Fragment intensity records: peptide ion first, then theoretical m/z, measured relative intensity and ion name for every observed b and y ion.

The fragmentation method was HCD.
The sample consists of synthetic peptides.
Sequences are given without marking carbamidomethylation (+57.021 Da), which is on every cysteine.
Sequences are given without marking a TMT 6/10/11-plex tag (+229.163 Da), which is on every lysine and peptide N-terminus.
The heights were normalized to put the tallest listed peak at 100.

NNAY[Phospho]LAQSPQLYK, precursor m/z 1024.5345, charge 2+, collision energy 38
1. [877.534, 100] (y(5))
2. [376.276, 84] (y(1))
3. [539.339, 60] (y(2))
4. [772.323, 46] (b(4))
5. [458.256, 44] (b(2))
6. [529.293, 44] (b(3))
7. [964.567, 40] (y(6))
8. [344.213, 39] (b(1))
9. [652.423, 37] (y(3))
10. [885.407, 34] (b(5))
11. [956.444, 28] (b(6))
12. [1084.503, 28] (b(7))
13. [1163.662, 25] (y(8))
14. [1092.625, 18] (y(7))
15. [1171.535, 10] (b(8))
16. [1276.746, 8] (y(9))
17. [780.482, 7] (y(4))
18. [1396.646, 5] (b(10))

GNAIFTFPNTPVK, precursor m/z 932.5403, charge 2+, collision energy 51
1. [401.235, 100] (b(2))
2. [472.272, 98] (b(3))
3. [585.356, 39] (b(4))
4. [376.276, 36] (y(1))
5. [287.192, 34] (b(1))
6. [572.397, 14] (y(3))
7. [732.424, 12] (b(5))
8. [475.344, 5] (y(2))
9. [833.472, 3] (b(6))
10. [789.448, 2] (y(12)²⁺)
11. [673.445, 1] (y(4))

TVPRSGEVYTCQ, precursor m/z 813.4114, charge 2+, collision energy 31
1. [740.377, 100] (b(11)²⁺)
2. [307.107, 58] (y(2))
3. [1196.536, 51] (y(10))
4. [660.361, 46] (b(10)²⁺)
5. [609.838, 43] (b(9)²⁺)
6. [430.286, 42] (b(2))
7. [478.772, 39] (b(7)²⁺)
8. [1218.668, 34] (b(9))
9. [331.218, 32] (b(1))
10. [408.155, 27] (y(3))
11. [1055.605, 23] (b(8))
12. [1319.716, 22] (b(10))
13. [147.076, 21] (y(1))
14. [956.536, 19] (b(7))
15. [1295.605, 17] (y(11))
16. [528.306, 15] (b(8)²⁺)
17. [571.218, 11] (y(4))
18. [1479.746, 6] (b(11))
19. [683.440, 5] (b(4))

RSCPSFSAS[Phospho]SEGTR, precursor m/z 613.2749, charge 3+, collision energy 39
1. [175.119, 100] (y(1))
2. [333.188, 67] (y(3))
3. [409.213, 56] (b(5)²⁺)
4. [526.263, 49] (b(7)²⁺)
5. [549.263, 31] (y(5))
6. [482.747, 30] (b(6)²⁺)
7. [317.171, 22] (b(3)²⁺)
8. [561.782, 19] (b(8)²⁺)
9. [365.697, 17] (b(4)²⁺)
10. [462.231, 13] (y(4))
11. [237.155, 12] (b(2)²⁺)
12. [817.419, 12] (b(5))
13. [633.334, 8] (b(3))
14. [193.639, 7] (b(1)²⁺)
15. [386.271, 6] (b(1))
16. [964.487, 5] (b(6))
17. [276.167, 4] (y(2))